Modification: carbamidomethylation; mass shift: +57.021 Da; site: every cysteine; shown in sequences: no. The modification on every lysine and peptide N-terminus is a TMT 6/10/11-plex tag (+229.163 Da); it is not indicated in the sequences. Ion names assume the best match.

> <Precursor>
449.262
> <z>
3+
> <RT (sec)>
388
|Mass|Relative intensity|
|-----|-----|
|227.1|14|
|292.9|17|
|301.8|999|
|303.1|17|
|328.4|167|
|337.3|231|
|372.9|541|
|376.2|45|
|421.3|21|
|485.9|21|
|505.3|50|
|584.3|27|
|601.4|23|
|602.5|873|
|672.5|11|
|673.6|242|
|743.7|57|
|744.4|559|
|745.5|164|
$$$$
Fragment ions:
| m/z | ion |
|---|---|
| 376.2 | y1 |
| 505.3 | y2 |
| 602.5 | y3 |
| 301.8 | b4²⁺ |
| 421.3 | b7²⁺ |
| 485.9 | b8²⁺ |
| 328.4 | b5-H2O²⁺ or y4-H2O²⁺ |
| 337.3 | y4²⁺ or b5²⁺ |
| 372.9 | y5²⁺ or b6²⁺ |
| 673.6 | y4 or b5 |
| 744.4 | b6 or y5 |
Best match: DVASAAPEK
Confidence: 99%
Chemical formula: C53[13C]8H102N12[15N]2O19 | Intensity explained: 92% | Backbone bonds with an ion: 4 of 8 | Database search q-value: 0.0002 | Observed mass: 1344.764 Da

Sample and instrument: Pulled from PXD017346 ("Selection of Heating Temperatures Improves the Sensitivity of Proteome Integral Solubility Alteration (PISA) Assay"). In terms of species, the sample is from Homo sapiens. Proteins were proteolysed with trypsin. Acquisition: CID on Orbitrap Fusion. MS2 resolution: low (0.5 m/z tolerance).